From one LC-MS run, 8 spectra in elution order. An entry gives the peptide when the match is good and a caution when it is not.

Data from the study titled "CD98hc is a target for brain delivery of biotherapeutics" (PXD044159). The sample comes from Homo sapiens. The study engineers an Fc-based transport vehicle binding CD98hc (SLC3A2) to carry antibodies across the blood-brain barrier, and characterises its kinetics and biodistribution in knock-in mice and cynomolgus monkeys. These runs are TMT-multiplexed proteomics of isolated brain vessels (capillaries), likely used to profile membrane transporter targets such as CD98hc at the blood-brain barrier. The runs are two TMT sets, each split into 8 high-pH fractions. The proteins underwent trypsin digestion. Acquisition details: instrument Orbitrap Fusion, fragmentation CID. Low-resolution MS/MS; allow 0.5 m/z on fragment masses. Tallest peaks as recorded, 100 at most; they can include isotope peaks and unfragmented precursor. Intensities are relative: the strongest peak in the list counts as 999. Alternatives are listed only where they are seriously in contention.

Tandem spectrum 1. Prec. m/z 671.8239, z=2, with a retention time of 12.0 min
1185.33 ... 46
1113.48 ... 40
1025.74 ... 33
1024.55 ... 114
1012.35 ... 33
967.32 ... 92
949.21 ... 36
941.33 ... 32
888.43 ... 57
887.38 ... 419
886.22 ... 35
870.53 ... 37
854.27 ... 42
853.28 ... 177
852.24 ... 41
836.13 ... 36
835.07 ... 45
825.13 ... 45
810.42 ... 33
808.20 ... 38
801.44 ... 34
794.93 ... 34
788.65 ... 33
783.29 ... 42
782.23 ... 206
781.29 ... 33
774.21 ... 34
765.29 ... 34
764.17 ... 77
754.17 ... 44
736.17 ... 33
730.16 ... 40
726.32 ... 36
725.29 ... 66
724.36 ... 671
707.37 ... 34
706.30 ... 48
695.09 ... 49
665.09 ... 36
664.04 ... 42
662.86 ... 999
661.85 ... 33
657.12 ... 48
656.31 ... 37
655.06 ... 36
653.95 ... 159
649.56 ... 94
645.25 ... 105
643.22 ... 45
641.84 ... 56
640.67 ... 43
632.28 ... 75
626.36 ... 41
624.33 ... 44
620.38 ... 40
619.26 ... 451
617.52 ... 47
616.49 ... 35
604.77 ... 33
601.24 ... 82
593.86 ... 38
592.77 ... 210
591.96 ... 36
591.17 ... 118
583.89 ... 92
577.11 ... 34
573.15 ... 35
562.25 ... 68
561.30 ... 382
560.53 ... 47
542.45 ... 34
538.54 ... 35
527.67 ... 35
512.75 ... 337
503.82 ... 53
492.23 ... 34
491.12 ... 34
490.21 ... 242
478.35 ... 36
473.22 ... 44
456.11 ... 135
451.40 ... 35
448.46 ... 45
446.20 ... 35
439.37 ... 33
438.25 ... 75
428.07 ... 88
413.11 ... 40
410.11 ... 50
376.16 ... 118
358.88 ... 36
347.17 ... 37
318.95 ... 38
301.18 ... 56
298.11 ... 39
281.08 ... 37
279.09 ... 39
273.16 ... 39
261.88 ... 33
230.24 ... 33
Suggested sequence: GTC(+57.02)HYYANK(+229.16)
How sure: 0.99
Peak annotations: 318.95 b3, 376.16 y1, 428.07 a4, 456.11 b4, 473.22 y2-NH3, 490.21 y2, 491.12 y2 isotope, 512.75 y6++, 561.30 y3, 562.25 y3 isotope, 591.17 a5, 592.77 y7++, 601.24 b5-H2O, 619.26 b5, 620.38 b5 isotope, 662.86 precursor-H2O++, 724.36 y4, 725.29 y4 isotope, 764.17 b6-H2O, 765.29 b6-H2O isotope, 782.23 b6, 783.29 b6 isotope, 853.28 b7, 854.27 b7 isotope, 887.38 y5, 888.43 y5 isotope, 967.32 b8, 1024.55 y6, 1025.74 y6 isotope

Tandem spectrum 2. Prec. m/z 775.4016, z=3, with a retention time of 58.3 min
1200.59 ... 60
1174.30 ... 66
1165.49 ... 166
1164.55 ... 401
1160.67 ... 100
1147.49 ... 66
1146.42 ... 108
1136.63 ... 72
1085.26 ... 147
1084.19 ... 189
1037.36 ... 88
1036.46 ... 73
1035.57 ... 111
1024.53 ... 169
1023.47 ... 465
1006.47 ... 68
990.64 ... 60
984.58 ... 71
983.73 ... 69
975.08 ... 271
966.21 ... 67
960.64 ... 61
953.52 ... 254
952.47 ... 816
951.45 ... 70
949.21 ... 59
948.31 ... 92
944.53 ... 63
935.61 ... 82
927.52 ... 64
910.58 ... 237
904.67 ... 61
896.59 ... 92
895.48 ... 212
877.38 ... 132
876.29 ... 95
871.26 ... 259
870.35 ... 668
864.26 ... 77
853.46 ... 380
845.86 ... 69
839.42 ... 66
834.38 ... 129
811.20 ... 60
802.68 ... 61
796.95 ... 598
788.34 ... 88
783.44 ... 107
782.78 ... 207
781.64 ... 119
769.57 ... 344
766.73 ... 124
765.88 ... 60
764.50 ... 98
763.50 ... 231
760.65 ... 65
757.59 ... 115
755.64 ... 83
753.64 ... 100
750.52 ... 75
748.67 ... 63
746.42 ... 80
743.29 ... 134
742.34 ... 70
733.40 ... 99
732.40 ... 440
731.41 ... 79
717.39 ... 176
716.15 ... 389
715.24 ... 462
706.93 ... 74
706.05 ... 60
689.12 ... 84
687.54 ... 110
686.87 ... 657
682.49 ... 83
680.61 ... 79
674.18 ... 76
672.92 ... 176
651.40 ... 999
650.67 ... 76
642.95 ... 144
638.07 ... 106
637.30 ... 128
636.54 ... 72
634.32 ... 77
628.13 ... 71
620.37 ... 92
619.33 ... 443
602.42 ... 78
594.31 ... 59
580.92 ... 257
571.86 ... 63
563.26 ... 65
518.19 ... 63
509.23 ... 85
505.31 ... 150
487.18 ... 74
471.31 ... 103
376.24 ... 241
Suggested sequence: (+229.16)-QLYEANSEHAGYLNEK(+229.16)
How sure: 0.99
Peak annotations: 376.24 y1, 471.31 b2, 505.31 y2, 580.92 y8++, 619.33 y3, 620.37 y3 isotope, 634.32 b3, 651.40 b9++, 686.87 b10++, 689.12 y10++, 715.24 b11++, 732.40 y4, 733.40 y4 isotope, 763.50 b4, 764.50 b4 isotope, 769.57 precursor-H2O+++, 781.64 y12++, 796.95 b12++, 834.38 b5, 845.86 y13++, 853.46 b13++, 895.48 y5, 896.59 y5 isotope, 910.58 b14++, 927.52 y14++, 952.47 y6, 953.52 y6 isotope, 975.08 b15++ or y15-H2O++, 1006.47 y7-NH3, 1023.47 y7, 1024.53 y7 isotope, 1035.57 b7, 1036.46 b7 isotope, 1160.67 y8, 1164.55 b8, 1165.49 b8 isotope

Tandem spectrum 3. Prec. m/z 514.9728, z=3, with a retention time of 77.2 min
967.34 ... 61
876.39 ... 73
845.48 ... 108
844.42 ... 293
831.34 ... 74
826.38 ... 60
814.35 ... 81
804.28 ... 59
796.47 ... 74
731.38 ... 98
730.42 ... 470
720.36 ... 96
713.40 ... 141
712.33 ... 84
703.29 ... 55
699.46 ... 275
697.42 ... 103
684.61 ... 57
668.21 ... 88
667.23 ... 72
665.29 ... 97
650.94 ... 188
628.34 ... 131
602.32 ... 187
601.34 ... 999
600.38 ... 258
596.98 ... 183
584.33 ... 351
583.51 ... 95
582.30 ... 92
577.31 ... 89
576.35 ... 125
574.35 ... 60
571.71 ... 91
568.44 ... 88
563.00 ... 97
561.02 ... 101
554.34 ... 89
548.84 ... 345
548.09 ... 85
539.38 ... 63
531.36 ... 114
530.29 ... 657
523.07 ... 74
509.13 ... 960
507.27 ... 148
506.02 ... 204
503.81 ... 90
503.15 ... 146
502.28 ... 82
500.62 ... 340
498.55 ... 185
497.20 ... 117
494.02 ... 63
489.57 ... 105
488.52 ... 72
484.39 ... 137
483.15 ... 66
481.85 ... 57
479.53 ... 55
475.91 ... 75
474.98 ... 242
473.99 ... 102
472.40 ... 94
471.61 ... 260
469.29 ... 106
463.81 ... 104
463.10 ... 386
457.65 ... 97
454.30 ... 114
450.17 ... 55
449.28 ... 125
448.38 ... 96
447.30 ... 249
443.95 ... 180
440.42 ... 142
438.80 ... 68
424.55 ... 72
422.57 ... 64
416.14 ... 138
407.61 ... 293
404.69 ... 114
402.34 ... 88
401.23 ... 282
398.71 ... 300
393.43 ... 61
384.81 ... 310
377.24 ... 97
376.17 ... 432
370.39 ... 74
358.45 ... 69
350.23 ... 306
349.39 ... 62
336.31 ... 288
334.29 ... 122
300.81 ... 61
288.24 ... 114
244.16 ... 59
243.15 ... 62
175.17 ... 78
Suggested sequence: K(+229.16)LEVNEAELLR
How sure: 0.85
Other possibilities: (+229.16)-KLEVNEAELLR (prob. 0.10)
The site of the modification is ambiguous.
Peak annotations, taking the likeliest candidate: 175.17 y1, 288.24 y2, 300.81 b3++, 350.23 b4++, 401.23 y3, 402.34 y3 isotope, 454.30 b2-NH3, 507.27 b7++, 509.13 precursor-H2O+++, 530.29 y4, 531.36 y4 isotope, 571.71 b8++, 584.33 y10-H2O++ or y5-NH3, 600.38 b3, 601.34 y5, 602.32 y5 isotope, 628.34 b9++, 699.46 b4, 730.42 y6, 731.38 y6 isotope, 796.47 b5-NH3, 826.38 y7-H2O, 844.42 y7, 845.48 y7 isotope

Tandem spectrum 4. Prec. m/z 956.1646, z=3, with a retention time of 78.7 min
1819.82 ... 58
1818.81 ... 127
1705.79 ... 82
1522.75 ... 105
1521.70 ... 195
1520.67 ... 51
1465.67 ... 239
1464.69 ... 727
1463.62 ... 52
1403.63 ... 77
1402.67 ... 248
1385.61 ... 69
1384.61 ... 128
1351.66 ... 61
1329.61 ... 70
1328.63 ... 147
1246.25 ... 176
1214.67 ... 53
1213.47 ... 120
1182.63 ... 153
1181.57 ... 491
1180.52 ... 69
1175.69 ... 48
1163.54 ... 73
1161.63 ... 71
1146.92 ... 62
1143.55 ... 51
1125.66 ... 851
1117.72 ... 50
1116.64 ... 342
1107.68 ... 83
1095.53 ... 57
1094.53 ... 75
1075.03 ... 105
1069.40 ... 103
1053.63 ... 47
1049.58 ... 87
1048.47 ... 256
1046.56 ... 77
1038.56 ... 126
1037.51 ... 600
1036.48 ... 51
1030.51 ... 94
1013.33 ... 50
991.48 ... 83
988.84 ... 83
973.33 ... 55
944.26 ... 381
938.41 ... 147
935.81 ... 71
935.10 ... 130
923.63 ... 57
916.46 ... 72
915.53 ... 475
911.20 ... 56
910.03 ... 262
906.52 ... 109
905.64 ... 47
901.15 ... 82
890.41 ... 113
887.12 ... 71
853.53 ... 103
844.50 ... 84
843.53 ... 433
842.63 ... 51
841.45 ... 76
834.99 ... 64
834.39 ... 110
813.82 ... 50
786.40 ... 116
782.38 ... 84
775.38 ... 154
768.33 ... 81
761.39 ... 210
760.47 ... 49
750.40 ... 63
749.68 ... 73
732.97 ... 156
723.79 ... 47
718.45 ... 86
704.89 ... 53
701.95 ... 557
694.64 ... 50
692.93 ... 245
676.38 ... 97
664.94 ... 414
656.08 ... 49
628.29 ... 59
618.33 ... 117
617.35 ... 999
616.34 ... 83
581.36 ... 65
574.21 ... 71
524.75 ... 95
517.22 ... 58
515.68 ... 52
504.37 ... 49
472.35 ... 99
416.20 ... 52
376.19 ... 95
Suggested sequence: (+229.16)-GETGPP(+15.99)GPVGSP(+15.99)GLP(+15.99)GAIGTDGTP(+15.99)GAK(+229.16)
How sure: 0.70
Peak annotations: 376.19 y1, 416.20 b2, 504.37 y3, 517.22 b3, 524.75 y9++, 574.21 b4, 581.36 y10++, 617.35 y4, 618.33 y4 isotope, 676.38 b13++, 692.93 y13-H2O++, 701.95 y13++, 718.45 y5, 723.79 b14-H2O++, 732.97 b14++, 775.38 y6, 834.39 y16-H2O++, 841.45 b7, 842.63 b7 isotope, 843.53 y16++, 853.53 b17++, 887.12 y17++, 890.41 y7, 901.15 b18-H2O++, 906.52 y18-H2O++, 910.03 b18++, 915.53 y18++, 938.41 b8, 988.84 b20++, 991.48 y8, 1030.51 y9-H2O, 1037.51 b9, 1038.56 b9 isotope, 1046.56 b21++, 1048.47 y9, 1049.58 y9 isotope, 1075.03 b22++, 1094.53 b10, 1095.53 b10 isotope, 1116.64 b23-H2O++, 1125.66 b23++, 1143.55 y10-H2O, 1161.63 y10, 1163.54 b11-H2O, 1175.69 y24++, 1181.57 b11, 1182.63 b11 isotope, 1246.25 b26++, 1351.66 b13, 1402.67 y13, 1403.63 y13 isotope, 1464.69 b14, 1465.67 b14 isotope, 1705.79 b17, 1818.81 b18, 1819.82 b18 isotope

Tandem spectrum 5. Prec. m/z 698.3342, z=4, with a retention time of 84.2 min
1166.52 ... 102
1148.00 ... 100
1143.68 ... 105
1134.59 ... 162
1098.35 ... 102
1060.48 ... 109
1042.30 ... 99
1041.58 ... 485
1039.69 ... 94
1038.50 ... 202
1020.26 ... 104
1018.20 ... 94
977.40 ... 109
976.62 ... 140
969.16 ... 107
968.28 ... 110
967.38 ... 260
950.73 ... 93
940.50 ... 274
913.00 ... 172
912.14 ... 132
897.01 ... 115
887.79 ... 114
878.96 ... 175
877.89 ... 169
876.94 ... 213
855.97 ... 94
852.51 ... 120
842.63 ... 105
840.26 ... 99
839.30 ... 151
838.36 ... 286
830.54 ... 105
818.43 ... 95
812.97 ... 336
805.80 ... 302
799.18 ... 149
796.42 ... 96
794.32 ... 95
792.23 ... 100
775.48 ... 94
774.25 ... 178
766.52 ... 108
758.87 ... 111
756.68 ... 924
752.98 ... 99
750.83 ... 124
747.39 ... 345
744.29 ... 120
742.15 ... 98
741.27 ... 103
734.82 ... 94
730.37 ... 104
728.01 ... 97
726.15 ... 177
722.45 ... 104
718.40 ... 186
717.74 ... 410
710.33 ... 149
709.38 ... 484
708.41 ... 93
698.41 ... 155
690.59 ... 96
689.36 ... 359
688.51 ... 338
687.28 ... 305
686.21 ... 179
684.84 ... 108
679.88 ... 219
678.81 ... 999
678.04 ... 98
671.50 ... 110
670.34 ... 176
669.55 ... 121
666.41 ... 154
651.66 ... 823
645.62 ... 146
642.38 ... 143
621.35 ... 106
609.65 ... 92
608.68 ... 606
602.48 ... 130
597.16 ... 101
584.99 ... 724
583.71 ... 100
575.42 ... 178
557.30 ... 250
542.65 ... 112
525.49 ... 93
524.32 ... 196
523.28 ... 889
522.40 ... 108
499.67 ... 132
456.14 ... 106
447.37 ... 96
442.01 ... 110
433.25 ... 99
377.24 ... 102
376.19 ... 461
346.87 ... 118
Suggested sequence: (+229.16)-SQLESHSDQN(+0.98)MHQAEEWFK(+229.16)
How sure: 0.95
Peak annotations: 376.19 y1, 377.24 y1 isotope, 456.14 b6++, 499.67 b7++, 523.28 y2, 524.32 y2 isotope, 557.30 b8++, 584.99 b13+++, 608.68 b14+++, 621.35 b9++, 651.66 b15+++, 678.81 b10++, 687.28 b4, 709.38 y3, 710.33 y3 isotope, 717.74 y9++, 744.29 b11++, 756.68 b17+++, 774.25 b5, 805.80 b18+++, 812.97 b12++, 838.36 y4, 876.94 b13++, 897.01 y12++, 940.50 y13++, 967.38 y5, 968.28 y5 isotope, 1038.50 y6, 1039.69 y6 isotope, 1041.58 b16++, 1134.59 b17++, 1166.52 y7

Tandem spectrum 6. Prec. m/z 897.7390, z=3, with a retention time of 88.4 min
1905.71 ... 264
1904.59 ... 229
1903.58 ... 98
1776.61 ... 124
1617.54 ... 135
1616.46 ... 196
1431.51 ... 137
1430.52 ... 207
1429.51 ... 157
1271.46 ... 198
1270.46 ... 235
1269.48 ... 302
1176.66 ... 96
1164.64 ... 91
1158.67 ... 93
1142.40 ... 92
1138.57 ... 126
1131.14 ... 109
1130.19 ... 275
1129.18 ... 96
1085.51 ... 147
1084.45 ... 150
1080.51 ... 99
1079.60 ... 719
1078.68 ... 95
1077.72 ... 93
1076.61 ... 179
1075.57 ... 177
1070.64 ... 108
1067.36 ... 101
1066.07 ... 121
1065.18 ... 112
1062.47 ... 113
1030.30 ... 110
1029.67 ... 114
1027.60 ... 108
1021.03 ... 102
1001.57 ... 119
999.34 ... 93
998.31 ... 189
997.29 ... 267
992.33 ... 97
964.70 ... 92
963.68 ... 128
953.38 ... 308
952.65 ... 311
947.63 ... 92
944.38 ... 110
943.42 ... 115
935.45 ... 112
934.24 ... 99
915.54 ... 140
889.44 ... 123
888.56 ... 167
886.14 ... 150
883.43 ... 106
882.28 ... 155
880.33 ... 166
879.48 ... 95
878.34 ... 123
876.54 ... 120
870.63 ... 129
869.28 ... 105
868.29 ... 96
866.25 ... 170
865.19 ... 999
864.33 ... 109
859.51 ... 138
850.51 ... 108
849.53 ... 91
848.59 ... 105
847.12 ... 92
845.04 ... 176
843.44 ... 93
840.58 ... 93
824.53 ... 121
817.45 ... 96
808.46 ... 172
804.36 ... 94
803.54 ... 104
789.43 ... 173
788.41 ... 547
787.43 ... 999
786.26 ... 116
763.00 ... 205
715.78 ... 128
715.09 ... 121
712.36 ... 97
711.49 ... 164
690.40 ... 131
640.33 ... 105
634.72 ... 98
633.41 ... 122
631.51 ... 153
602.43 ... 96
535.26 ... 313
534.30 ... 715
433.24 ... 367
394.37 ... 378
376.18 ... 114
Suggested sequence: (+229.16)-SFDC(+57.02)EESGQ(+0.98)C(+57.02)WC(+57.02)QPGVTGK(+229.16)
How sure: 0.55
Other possibilities: (+229.16)-SFDC(+57.02)EESGQC(+57.02)WC(+57.02)QPGVTGK(+229.16) with an M+1 precursor (prob. 0.20)
Deamidation and a 13C precursor both add about 1 Da.
Peak annotations, taking the likeliest candidate: 376.18 y1, 394.37 y6++, 433.24 y2, 534.30 y3, 535.26 y3 isotope, 631.51 y9++, 633.41 y4, 690.40 y5, 711.49 y10++, 715.78 b10++, 787.43 y6, 788.41 y6 isotope, 868.29 b5, 915.54 y7, 952.65 b13++, 992.33 b14-H2O++, 997.29 b6, 998.31 b6 isotope, 1001.57 b14++, 1021.03 b15-H2O++, 1030.30 b15++, 1075.57 y8, 1079.60 b16++, 1084.45 b7, 1130.19 b17++, 1158.67 b18++, 1430.52 b10, 1431.51 b10 isotope, 1776.61 b12, 1904.59 b13, 1905.71 b13 isotope

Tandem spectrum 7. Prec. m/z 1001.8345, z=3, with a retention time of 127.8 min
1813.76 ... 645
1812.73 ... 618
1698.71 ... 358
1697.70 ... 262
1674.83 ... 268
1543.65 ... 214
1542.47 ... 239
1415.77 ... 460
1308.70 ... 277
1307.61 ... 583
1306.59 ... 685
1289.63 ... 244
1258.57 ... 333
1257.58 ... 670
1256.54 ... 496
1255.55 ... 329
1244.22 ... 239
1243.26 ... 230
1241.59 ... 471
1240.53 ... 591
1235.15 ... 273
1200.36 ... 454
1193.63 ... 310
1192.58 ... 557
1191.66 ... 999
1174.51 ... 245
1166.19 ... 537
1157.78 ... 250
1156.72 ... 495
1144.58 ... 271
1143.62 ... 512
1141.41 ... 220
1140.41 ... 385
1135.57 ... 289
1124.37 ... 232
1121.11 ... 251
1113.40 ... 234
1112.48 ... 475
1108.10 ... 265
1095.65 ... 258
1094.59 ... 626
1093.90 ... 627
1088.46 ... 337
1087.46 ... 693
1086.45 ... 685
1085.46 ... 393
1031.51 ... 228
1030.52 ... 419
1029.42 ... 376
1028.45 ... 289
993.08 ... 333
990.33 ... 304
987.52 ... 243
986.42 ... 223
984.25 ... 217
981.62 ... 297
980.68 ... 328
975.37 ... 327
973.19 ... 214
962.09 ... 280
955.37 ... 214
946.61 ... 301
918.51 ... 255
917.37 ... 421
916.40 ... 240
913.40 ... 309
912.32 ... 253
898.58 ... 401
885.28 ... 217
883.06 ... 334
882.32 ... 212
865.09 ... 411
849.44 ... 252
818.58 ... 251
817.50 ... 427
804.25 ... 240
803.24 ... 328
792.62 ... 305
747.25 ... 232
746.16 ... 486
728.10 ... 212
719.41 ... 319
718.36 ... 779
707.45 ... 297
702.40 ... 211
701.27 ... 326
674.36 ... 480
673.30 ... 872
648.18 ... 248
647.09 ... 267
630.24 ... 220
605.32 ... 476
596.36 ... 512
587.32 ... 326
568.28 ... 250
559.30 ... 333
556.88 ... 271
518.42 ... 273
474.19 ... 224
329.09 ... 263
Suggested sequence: (+229.16)-TDLNPDNLQGGDDLDPNYVLSSR(+0.98)VR
How sure: 0.80
Other possibilities: (+229.16)-TDLNPDNLQGGDDLDPNYVLSSRVR(+0.98) (prob. 0.10)
The site of the modification is ambiguous.
Peak annotations, taking the likeliest candidate: 474.19 y12+++, 556.88 b8++, 559.30 b3, 596.36 y10++, 605.32 y5, 673.30 b4, 674.36 b4 isotope, 718.36 y6, 719.41 y6 isotope, 792.62 b13++, 817.50 y7, 818.58 y7 isotope, 849.44 b14++, 882.32 y16++, 885.28 b6, 946.61 y17++, 955.37 b16++, 1093.90 b18++, 1094.59 y9, 1095.65 y9 isotope, 1112.48 b8, 1113.40 b8 isotope, 1143.62 b19++, 1166.19 y21++, 1174.51 y10-NH3, 1191.66 y10, 1192.58 y10 isotope, 1200.36 b20++, 1240.53 b9, 1241.59 b9 isotope, 1289.63 y11-NH3, 1306.59 y11, 1307.61 y11 isotope, 1697.70 b14, 1812.73 b15, 1813.76 b15 isotope

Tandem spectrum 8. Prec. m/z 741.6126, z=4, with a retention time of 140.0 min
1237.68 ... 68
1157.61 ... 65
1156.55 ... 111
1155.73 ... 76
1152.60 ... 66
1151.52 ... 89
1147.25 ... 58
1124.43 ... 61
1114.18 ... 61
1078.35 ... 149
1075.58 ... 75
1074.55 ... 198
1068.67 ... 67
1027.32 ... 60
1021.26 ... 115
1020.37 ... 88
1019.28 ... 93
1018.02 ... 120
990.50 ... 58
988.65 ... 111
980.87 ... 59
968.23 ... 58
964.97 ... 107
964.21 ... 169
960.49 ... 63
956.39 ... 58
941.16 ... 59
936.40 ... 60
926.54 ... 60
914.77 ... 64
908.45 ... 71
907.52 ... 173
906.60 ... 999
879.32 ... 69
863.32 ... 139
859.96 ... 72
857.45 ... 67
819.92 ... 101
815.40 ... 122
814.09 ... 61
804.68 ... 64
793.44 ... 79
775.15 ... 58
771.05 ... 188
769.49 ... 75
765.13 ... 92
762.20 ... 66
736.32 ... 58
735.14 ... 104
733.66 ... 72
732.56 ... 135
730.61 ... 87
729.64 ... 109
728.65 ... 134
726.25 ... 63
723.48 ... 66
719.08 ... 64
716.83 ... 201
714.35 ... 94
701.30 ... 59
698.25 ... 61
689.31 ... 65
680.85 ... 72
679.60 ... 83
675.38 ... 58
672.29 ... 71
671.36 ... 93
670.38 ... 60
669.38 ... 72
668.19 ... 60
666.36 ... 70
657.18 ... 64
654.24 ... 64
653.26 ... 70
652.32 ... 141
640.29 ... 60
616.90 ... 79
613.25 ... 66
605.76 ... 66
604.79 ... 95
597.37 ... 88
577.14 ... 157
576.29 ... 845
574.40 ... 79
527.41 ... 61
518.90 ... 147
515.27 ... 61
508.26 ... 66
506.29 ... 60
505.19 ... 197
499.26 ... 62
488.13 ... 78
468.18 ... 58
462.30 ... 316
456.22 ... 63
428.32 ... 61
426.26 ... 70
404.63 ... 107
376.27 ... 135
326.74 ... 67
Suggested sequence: (+229.16)-DYYHDLDPEEARDWLYFEK(+229.16) with an M+1 precursor
How sure: 0.90
Peak annotations: 376.27 y1, 404.63 b4++, 462.30 b5++, 505.19 y2, 506.29 y2 isotope, 508.26 b2, 518.90 b6++, 576.29 b7++, 604.79 y12+++, 652.32 y3, 671.36 b3, 716.83 b15+++, 793.44 y10++, 815.40 y4, 863.32 b18+++, 906.60 y12++, 964.21 y13++, 1018.02 b14++, 1074.55 b15++, 1078.35 y15++, 1151.52 b7, 1152.60 b7 isotope